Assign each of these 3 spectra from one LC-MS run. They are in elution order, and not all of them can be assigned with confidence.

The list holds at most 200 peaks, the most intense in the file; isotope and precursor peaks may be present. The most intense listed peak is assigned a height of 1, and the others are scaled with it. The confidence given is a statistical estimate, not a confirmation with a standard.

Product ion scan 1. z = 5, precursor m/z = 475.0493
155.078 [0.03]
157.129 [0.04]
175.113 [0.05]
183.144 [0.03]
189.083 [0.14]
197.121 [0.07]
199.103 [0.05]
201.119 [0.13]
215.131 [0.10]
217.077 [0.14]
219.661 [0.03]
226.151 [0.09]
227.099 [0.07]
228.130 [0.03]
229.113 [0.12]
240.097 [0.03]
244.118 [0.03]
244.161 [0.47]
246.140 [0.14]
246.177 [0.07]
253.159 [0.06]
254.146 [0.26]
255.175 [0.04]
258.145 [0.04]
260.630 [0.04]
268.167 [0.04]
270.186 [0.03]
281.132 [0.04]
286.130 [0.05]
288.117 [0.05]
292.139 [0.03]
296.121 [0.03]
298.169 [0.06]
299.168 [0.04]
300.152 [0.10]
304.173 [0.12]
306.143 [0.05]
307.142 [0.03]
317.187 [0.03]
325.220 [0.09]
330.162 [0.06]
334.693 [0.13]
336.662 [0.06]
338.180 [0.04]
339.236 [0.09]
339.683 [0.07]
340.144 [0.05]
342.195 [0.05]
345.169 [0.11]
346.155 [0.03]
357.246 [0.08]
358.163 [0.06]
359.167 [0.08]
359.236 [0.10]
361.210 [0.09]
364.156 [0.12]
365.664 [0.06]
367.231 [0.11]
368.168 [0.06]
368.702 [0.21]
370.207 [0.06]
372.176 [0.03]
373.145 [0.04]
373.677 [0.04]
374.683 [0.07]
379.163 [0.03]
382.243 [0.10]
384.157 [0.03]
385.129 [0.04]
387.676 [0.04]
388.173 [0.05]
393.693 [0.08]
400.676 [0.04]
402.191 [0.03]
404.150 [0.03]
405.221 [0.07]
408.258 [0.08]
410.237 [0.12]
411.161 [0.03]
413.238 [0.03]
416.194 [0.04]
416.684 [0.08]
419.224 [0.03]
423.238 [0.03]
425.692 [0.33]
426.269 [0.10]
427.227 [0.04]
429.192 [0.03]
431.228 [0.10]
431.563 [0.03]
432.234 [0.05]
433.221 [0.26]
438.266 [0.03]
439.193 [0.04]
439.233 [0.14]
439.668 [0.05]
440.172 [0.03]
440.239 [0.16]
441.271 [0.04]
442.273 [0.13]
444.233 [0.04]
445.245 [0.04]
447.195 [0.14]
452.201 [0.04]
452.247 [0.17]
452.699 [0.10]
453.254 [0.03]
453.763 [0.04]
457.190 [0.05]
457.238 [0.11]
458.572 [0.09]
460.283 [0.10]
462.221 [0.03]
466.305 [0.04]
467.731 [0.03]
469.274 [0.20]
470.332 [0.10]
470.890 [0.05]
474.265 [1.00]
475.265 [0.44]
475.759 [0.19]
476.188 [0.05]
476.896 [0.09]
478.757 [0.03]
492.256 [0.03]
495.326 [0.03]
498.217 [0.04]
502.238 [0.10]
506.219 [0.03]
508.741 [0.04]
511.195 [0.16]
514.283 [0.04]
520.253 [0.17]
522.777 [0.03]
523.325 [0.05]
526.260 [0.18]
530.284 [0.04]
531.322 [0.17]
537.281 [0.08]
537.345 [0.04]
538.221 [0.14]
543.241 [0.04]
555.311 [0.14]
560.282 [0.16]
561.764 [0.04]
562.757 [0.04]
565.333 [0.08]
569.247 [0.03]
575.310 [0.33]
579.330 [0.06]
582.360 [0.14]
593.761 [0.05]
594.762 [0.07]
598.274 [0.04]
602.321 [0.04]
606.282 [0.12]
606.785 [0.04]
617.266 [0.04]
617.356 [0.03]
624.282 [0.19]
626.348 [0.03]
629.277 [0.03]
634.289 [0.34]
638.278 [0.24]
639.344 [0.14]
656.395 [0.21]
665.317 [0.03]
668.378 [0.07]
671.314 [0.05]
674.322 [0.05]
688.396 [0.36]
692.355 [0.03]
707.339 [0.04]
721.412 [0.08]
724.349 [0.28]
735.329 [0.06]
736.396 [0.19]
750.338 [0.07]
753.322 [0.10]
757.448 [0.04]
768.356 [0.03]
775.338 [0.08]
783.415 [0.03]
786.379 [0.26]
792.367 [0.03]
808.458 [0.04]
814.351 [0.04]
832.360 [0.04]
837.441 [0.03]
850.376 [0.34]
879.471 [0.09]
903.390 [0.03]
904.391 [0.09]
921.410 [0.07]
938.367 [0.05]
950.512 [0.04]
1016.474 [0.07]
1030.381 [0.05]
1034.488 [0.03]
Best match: KPVTEAQSC[+57.0215]HLAVAPNHAVVSR (fairly confident, 90%)
Formula: C101H167N33O31S | Explained intensity: 10% | Bonds covered: 11 of 21 | Observed mass: 2370.210 Da
Peak identities:
- b7-18^2, 368.702
- b7-18, 736.396
- y5, 531.322
- y8^2, 440.239
- b5, 555.311
- y4-18, 442.273
- y6^2, 334.693
- y4, 460.283
- b4, 426.269
- b2, 226.151
- y8, 879.471
- b3, 325.220
- b4-18, 408.258
- y6, 668.378
- y9, 950.512
- y12^2, 617.356
- b6, 626.348

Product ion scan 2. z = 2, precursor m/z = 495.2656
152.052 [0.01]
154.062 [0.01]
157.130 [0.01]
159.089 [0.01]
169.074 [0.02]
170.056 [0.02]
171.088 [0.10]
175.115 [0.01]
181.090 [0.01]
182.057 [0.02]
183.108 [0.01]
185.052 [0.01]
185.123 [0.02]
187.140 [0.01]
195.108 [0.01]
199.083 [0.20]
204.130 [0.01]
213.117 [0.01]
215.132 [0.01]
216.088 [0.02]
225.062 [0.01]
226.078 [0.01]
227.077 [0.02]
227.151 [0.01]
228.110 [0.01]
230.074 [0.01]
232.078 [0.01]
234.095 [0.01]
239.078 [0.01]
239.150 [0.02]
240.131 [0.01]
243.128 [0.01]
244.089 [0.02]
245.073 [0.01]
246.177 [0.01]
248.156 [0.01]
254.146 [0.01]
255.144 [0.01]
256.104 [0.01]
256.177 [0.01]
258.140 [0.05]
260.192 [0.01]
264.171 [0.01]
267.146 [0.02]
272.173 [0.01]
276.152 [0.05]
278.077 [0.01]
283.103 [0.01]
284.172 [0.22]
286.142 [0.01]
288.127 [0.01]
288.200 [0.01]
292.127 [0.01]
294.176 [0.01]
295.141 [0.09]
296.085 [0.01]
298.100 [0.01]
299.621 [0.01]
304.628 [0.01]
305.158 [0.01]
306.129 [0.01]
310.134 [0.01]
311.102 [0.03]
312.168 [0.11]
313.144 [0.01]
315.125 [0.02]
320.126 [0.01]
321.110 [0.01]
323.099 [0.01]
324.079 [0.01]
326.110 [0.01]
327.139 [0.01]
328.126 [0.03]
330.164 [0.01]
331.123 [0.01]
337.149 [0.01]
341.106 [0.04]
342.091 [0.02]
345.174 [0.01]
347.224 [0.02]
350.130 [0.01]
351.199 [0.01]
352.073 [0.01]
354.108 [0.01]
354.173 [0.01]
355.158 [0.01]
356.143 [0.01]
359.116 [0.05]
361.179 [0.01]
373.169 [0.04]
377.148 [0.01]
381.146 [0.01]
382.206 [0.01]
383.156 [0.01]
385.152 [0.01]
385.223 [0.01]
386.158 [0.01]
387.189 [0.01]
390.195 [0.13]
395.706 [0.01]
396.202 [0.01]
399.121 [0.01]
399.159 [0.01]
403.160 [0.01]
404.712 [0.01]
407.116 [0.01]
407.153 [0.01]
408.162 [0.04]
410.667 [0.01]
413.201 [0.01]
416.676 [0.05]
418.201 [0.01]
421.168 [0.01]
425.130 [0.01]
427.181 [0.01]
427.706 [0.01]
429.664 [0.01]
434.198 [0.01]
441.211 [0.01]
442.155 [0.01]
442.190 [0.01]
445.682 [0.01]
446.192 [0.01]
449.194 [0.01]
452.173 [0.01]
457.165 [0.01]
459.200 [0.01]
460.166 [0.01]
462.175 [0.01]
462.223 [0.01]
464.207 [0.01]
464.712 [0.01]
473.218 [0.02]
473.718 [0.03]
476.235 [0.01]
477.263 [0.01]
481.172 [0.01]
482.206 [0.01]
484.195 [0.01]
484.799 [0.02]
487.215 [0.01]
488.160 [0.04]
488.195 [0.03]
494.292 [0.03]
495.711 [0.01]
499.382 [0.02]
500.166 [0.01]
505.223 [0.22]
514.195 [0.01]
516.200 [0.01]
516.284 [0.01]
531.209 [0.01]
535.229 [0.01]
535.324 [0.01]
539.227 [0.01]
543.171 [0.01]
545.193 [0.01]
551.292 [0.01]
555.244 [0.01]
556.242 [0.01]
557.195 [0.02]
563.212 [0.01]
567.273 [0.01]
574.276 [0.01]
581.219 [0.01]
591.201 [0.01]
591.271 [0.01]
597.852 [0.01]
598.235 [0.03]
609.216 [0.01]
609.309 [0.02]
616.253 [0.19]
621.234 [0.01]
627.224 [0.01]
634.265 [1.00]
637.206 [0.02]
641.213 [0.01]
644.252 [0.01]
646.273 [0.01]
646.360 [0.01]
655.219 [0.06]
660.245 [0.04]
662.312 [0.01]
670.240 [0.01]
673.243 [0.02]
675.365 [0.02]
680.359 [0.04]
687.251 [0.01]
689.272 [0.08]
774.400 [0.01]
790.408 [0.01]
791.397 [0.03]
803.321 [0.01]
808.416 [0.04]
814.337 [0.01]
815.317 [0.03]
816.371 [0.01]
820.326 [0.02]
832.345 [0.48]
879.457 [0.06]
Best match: EKDDQKVK (leaning, 80%)
Observed mass: 988.517 Da
Peak identities:
- b5, 616.253
- b2, 258.140
- b3, 373.169
- b4, 488.195
- b5-18, 598.235
- b2-18, 240.131
- b3-18, 355.158
- b3-17, 356.143
- y2, 246.177
- b7-18^2, 413.201
- b5-18^2, 299.621
- a3, 345.174

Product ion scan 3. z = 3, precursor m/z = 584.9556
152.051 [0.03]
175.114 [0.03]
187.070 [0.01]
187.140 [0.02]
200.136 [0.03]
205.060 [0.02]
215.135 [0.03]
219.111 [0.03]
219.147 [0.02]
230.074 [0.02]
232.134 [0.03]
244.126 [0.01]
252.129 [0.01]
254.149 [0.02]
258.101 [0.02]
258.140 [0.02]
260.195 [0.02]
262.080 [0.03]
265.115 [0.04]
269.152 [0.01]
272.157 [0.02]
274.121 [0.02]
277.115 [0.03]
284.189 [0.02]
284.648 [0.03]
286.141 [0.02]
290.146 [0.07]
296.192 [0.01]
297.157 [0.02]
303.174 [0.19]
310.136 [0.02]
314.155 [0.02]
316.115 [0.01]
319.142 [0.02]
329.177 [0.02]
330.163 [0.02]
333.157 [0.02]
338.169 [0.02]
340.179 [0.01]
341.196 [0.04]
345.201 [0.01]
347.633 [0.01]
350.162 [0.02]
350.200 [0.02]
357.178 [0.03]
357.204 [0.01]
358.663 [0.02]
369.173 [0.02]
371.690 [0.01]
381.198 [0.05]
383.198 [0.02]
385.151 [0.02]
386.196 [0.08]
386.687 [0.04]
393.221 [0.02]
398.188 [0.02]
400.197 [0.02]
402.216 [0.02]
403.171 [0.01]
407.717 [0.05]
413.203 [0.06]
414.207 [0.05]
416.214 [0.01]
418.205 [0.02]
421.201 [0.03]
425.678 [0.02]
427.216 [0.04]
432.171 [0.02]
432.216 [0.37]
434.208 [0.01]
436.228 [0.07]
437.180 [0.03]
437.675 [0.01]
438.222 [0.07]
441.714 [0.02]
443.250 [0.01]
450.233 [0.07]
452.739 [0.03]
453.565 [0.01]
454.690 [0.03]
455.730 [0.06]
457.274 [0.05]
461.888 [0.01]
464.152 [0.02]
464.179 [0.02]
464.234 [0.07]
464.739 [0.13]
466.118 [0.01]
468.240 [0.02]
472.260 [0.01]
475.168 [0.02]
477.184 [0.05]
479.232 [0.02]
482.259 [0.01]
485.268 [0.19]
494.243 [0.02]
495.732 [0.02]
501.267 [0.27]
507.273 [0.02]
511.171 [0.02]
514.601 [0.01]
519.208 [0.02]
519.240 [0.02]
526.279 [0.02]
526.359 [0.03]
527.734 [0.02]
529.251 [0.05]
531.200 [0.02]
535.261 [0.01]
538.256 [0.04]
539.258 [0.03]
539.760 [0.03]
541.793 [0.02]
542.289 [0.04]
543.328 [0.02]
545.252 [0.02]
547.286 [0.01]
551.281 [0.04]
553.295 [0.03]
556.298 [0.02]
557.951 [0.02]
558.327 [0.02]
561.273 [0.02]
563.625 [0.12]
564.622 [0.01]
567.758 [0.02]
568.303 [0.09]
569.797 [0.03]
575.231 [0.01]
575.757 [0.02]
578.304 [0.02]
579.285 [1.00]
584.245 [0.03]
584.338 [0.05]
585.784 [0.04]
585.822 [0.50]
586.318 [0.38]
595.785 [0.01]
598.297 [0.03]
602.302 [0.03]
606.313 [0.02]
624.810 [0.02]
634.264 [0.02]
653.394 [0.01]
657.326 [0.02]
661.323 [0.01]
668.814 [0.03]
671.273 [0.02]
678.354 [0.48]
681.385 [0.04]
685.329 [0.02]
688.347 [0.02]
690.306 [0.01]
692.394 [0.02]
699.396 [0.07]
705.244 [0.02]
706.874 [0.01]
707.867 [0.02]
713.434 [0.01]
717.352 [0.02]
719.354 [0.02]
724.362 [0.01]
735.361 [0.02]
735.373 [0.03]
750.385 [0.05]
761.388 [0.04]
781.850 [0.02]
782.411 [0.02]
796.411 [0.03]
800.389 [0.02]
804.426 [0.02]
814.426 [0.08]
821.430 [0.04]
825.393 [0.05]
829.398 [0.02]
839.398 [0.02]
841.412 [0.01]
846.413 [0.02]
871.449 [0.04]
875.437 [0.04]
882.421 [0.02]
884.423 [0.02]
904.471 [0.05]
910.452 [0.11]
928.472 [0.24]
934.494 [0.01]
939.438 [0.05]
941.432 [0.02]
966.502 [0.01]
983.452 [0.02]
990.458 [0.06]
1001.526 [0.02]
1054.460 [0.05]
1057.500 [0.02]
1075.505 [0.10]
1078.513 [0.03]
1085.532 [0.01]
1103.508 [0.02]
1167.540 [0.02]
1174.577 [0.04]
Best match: KADAVTLDGGM[+15.9949]VFEAGR (confident, 99%)
Formula: C74H121N21O26S | Explained intensity: 53% | Bonds covered: 12 of 16 | Observed mass: 1751.845 Da
Peak identities:
- y5, 579.285
- y6, 678.354
- y4, 432.216
- b10, 928.472
- y3, 303.174
- b5, 485.268
- b10^2, 464.739
- prec-64^3, 563.625
- b10-18, 910.452
- b11, 1075.505
- b6-18, 568.303
- b8, 814.426
- b4, 386.196
- b7, 699.396
- y5^2, 290.146
- b9^2, 436.228
- b10-18^2, 455.730
- y10-64, 990.458
- y7^2, 413.203
- y7, 825.393
- b11-18^2, 529.251
- y10, 1054.460
- b8^2, 407.717
- y9, 939.438
- a5, 457.274
- y7-64^2, 381.198
- y4-18, 414.207
- y9-64, 875.437
- b12, 1174.577
- y7-64, 761.388
- b11^2, 538.256
- b9, 871.449
- b7-18, 681.385
- b9-18^2, 427.216
- b7-18^2, 341.196
- internal FE, 277.115
- b8-18, 796.411
- internal ADAV, 357.178
- b2, 200.136
- b4-17, 369.173
- internal DAV, 286.141
- internal AVT-18, 254.149
- y10-64^2, 495.732
- y5-18, 561.273
- b5-17, 468.240
- y11-17^2, 575.757
- b7^2, 350.200
- y8, 882.421
- internal TLD, 330.163
- internal AVT, 272.157
- b11-18, 1057.500
- y10^2, 527.734
- internal DGG, 230.074
- y11, 1167.540
- b3-18, 297.157
- y8^2, 441.714
- internal AD, 187.070
- b13^2, 661.323

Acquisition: Protein cleavage by trypsin. Instrument of acquisition: impact II.